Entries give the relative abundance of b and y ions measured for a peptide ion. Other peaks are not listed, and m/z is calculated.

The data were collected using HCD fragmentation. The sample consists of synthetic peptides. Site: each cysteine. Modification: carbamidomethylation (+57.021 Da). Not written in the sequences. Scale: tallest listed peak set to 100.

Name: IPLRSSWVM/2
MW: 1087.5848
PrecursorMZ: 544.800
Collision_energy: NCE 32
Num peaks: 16
150.058 65 y1
211.144 5 b2
249.127 18 y2
324.228 1 b3
327.700 1 b6++
420.740 8 b7++
470.274 1 b8++
480.329 4 b4
488.258 8 y8++
567.361 1 b5
654.393 15 b6
765.371 3 y6
840.473 100 b7
878.455 18 y7
939.541 36 b8
975.508 55 y8

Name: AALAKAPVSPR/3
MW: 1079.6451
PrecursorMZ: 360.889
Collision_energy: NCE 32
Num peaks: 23
136.589 1 y2++
143.081 18 b2
175.119 13 y1
180.106 1 y3++
256.166 5 b3
272.172 13 y2
278.166 17 y5++
312.197 1 b7++
313.685 1 y6++
327.203 2 b4
359.204 28 y3
377.732 5 y7++
413.251 4 y8++
455.298 5 b5
458.272 13 y4
469.793 1 y9++
505.311 1 y10++
526.335 5 b6
555.325 100 y5
623.388 1 b7
626.362 61 y6
754.457 13 y7
825.494 9 y8

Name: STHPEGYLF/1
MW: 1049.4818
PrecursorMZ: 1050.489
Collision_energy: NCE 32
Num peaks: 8
279.170 6 y2
326.146 64 b3
552.241 19 b5
609.263 19 b6
725.350 100 y6
772.326 47 b7
862.409 14 y7
885.410 30 b8

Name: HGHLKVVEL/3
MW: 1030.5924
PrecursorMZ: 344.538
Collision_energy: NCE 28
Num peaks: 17
132.102 100 y1
166.577 10 b3++
195.088 30 b2
223.119 1 b4++
261.145 1 y2
287.166 47 b5++
332.147 40 b3
336.701 99 b6++
360.213 1 y3
386.235 37 b7++
445.231 52 b4
450.756 13 b8++
459.281 1 y4
573.326 17 b5
587.376 2 y5
672.394 9 b6
771.462 1 b7

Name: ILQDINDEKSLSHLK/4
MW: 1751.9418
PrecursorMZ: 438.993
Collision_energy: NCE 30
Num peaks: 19
147.113 74 y1
227.175 41 b2
260.197 61 y2
342.706 6 y6++
397.256 16 y3
406.753 17 y7++
470.261 14 b4
471.274 37 y8++
484.288 42 y4
528.788 32 y9++
585.809 100 y10++
597.372 18 y5
642.351 27 y11++
684.404 87 y6
699.865 77 y12++
747.383 8 b13++
763.894 8 y13++
812.499 9 y7
941.541 7 y8

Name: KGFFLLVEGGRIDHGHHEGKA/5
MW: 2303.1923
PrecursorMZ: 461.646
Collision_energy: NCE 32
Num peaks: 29
186.124 24 b2
218.150 9 y2
271.140 10 y5++
275.171 21 y3
291.476 1 y8+++
333.192 26 b3
339.670 6 y6++
368.180 11 y7++
404.214 13 y4
436.710 44 y8++
438.553 1 y12+++
457.561 39 y13+++
480.261 84 b4
494.223 2 y9++
500.575 80 y14+++
533.598 57 y15+++
541.273 25 y5
550.765 1 y10++
571.292 9 y16+++
593.345 100 b5
657.327 2 y12++
678.332 5 y6
685.837 31 y13++
735.353 7 y7
750.359 44 y14++
799.893 10 y15++
805.497 2 b7
856.435 1 y16++
872.412 6 y8

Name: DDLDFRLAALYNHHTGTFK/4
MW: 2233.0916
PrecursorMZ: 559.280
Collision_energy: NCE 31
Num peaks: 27
147.113 21 y1
231.061 34 b2
277.153 2 y5++
294.181 7 y2
344.145 3 b3
345.682 5 y6++
381.674 3 b6++
414.212 6 y7++
430.219 4 y11+++
452.250 5 y4
471.233 5 y8++
543.627 4 y14+++
552.765 15 y9++
553.298 14 y5
592.650 73 y15+++
609.307 11 y10++
630.992 100 y16+++
644.825 20 y11++
668.687 76 y17+++
680.344 8 y12++
690.357 18 y6
707.029 13 y18+++
736.886 5 y13++
762.342 5 b6
827.416 7 y7
941.459 4 y8
1017.500 3 b9

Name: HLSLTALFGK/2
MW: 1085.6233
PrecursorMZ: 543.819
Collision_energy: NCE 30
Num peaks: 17
147.113 17 y1
204.134 32 y2
251.150 92 b2
268.166 5 y5++
338.182 8 b3
351.203 29 y3
451.266 4 b4
464.287 5 y4
535.324 17 y5
623.351 19 b6
636.372 10 y6
736.435 22 b7
749.456 10 y7
836.488 100 y8
883.504 8 b8
940.525 4 b9
949.572 34 y9

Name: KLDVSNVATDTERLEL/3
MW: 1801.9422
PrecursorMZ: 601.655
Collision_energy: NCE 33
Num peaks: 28
132.102 52 y1
242.186 7 b2
261.145 2 y2
272.160 2 b5++
329.182 7 b6++
357.213 16 b3
374.229 1 y3
378.716 9 b7++
380.714 2 y6++
414.235 2 b8++
456.282 18 b4
464.759 5 b9++
488.751 2 y8++
530.330 16 y4
543.314 10 b5
657.357 100 b6
659.372 25 y5
715.368 11 b13++
756.425 59 b7
760.420 51 y6
771.910 5 b14++
827.462 17 b8
836.431 11 b15++
875.447 39 y7
928.510 2 b9
976.495 67 y8
1043.537 2 b10
1047.532 19 y9